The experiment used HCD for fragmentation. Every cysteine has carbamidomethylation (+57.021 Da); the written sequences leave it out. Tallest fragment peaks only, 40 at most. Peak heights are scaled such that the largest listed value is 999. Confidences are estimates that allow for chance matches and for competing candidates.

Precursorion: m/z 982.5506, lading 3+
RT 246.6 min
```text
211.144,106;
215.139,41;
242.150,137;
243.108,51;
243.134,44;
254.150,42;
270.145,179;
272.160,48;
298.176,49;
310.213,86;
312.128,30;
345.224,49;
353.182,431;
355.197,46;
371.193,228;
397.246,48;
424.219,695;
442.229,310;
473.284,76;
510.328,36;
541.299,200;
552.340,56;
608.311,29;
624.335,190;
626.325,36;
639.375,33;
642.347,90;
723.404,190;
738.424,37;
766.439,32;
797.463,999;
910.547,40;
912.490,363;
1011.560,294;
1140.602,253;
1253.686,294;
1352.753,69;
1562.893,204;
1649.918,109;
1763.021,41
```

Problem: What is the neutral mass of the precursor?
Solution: Taking the proton mass 1.00728 off the m/z and then multiplying by 3 gives 2944.630 Da.

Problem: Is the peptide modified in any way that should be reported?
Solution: Reportable modification: yes; acetylation on the N-terminus.

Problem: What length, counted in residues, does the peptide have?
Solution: The peptide is 28 residues long.

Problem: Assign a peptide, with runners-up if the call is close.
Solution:
- (ac)-GGITAVTVNQSLLSPLVLEVDPNIQAVR, high

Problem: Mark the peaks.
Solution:
ion	m/z
y3+	345.224
y4+	473.284
y7+	797.463
y8+	912.490
y9+	1011.560
y10+	1140.602
y11+	1253.686
y12+	1352.753
y14+	1562.893
y15+	1649.918
y16+	1763.021
b3+	270.145
b4+	371.193
b5+	442.229
b6+	541.299
b7+	642.347
b4-H2O+	353.182
b5-H2O+	424.219
b7-H2O+	624.335
b8-H2O+	723.404
a3+	242.150
internal PL	211.144
internal IT	215.139
internal NQ	243.108
internal LE	243.134
internal GIT-H2O	254.150
internal GIT	272.160
internal LSP	298.176
internal PLV	310.213
internal SPLV	397.246
internal PLVLE	552.340

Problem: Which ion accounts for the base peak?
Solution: The ion observed at m/z 797.463 is y7+. It represents the last 7 residues (PNIQAVR), charge 1+.

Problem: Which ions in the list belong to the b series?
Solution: b3, b4, b5, b6 and b7.

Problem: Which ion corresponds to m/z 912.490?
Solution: The peak at m/z 912.490 belongs to y8+, i.e. the last 8 residues (DPNIQAVR), charge 1+.

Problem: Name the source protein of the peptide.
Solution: Keratin, type II cytoskeletal 8 (KRT8, P05787), residues 61 to 88.